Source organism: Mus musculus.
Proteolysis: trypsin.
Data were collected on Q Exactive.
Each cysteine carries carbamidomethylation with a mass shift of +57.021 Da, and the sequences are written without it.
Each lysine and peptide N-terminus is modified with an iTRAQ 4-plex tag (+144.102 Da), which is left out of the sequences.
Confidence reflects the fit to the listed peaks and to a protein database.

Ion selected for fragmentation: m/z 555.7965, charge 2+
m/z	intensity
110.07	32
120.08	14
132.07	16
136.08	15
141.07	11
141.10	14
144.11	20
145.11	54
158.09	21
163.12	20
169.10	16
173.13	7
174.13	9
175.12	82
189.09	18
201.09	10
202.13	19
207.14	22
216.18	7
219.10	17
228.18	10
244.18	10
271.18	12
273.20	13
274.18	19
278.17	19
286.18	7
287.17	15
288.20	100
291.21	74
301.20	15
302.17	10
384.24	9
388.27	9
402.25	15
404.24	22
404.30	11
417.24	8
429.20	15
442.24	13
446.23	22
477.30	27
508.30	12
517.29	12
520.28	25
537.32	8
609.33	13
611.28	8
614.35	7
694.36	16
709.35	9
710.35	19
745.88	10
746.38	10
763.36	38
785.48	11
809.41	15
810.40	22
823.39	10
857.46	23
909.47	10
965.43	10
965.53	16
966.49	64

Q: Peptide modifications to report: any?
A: None to report.

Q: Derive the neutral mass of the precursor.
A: Computed: 1109.578 Da. Method: (m/z − 1.00728) × 2.

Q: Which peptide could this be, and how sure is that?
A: GVTYEELR, 0.99

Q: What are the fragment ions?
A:
* 136.08 = immonium Y
* 145.11 = whole tag
* 158.09 = y1-NH3
* 174.13 = a1
* 175.12 = y1
* 202.13 = b1
* 271.18 = y2-NH3
* 273.20 = a2
* 288.20 = y2
* 301.20 = b2
* 384.24 = b3-H2O
* 402.25 = b3
* 417.24 = y3
* 446.23 = y7-H2O²⁺
* 694.36 = b5
* 709.35 = y5
* 810.40 = y6
* 823.39 = b6
* 909.47 = y7

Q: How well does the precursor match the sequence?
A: Compared with the calculated m/z (555.7992), the error amounts to -4.9 ppm.

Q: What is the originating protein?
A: OCIA domain-containing protein 1 (Ociad1, Q9CRD0), residues 198 to 205.

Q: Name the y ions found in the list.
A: y1, y2, y3, y5, y6 and y7.